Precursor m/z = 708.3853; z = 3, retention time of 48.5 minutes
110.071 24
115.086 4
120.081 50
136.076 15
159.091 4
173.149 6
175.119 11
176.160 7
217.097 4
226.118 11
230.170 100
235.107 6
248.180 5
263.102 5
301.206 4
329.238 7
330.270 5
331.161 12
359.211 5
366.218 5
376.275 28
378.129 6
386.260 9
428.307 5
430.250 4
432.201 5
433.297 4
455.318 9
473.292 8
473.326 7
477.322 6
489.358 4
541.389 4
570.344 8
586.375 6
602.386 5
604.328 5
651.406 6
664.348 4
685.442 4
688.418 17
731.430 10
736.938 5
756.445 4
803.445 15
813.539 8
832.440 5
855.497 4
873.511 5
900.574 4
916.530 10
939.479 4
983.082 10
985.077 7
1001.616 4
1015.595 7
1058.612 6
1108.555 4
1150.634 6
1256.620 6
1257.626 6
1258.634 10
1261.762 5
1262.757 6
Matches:
  FDDPK(tmt)FEVIDK(tmt)PQS 0.99
PTMs: a TMT 6/10/11-plex tag on K5 and a TMT 6/10/11-plex tag on K11 | Formula: C92[13C]8H153N19[15N]2O29 | Matched intensity: 46% | Cleavages seen: 8 of 13 | Residues the ladder does not order: F1-D2, P4-K5, F6-E7, P12-S14
Matched peaks:
110.071 24 unknown
115.086 4 unknown
120.081 50 imm. F
136.076 15 unknown
159.091 4 unknown
173.149 6 unknown
175.119 11 unknown
176.160 7 unknown
217.097 4 unknown
226.118 11 unknown
230.170 100 intact tag
235.107 6 a2
248.180 5 unknown
263.102 5 b2
301.206 4 unknown
329.238 7 unknown
330.270 5 unknown
331.161 12 y3
359.211 5 unknown
366.218 5 unknown
376.275 28 unknown
378.129 6 b3
386.260 9 unknown
428.307 5 unknown
430.250 4 unknown
432.201 5 unknown
433.297 4 unknown
455.318 9 unknown
473.292 8 unknown
473.326 7 unknown
477.322 6 unknown
489.358 4 unknown
541.389 4 unknown
570.344 8 int. DPK(tmt)
586.375 6 int. IDK(tmt)
602.386 5 int. PK(tmt)F
604.328 5 unknown
651.406 6 unknown
664.348 4 unknown
685.442 4 int. VIDK(tmt)
688.418 17 y4
731.430 10 int. PK(tmt)FE
736.938 5 unknown
756.445 4 unknown
803.445 15 y5
813.539 8 unknown
832.440 5 b5
855.497 4 unknown
873.511 5 y11^2
900.574 4 unknown
916.530 10 y6
939.479 4 unknown
983.082 10 unknown
985.077 7 unknown
1001.616 4 unknown
1015.595 7 y7
1058.612 6 unknown
1108.555 4 b7
1150.634 6 unknown
1256.620 6 unknown
1257.626 6 unknown
1258.634 10 unknown
1261.762 5 unknown
1262.757 6 unknown

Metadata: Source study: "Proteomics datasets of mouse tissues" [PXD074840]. Sample organism: Mus musculus. Sample details: strain: C57BL/6N; sex: male and female mixed in TMT set. Proteins were digested with trypsin. Peptides were fragmented with HCD and the spectra were recorded on Orbitrap Exploris 240.